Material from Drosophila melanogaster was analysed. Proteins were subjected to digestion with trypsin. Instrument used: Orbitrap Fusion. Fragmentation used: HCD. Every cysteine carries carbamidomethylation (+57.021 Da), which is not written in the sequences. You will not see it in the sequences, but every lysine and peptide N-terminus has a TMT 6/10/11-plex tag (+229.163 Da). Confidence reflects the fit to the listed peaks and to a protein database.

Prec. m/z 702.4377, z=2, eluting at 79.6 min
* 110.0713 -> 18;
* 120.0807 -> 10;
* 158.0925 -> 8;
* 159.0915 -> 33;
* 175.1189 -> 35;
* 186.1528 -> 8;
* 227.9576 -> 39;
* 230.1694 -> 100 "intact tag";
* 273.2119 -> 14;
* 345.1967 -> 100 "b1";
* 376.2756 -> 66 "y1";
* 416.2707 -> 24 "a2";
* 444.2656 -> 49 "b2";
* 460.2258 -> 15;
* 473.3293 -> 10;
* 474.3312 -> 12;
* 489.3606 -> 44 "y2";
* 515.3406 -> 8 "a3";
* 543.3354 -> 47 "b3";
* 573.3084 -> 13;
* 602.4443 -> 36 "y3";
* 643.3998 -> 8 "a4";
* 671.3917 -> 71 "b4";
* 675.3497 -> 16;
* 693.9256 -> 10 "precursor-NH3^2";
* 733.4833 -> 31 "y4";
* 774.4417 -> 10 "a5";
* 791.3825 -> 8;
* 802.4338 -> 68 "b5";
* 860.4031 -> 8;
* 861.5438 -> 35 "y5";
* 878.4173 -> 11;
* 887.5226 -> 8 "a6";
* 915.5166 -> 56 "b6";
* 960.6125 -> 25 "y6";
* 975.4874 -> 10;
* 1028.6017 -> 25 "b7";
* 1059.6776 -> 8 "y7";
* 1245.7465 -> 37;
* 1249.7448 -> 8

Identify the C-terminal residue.
K, that is, lysine.

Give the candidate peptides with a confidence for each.
DVVQMLIK
Probability correct: 99%

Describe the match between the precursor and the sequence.
The calculated value is m/z 702.4385, and the resulting error is -1.1 ppm.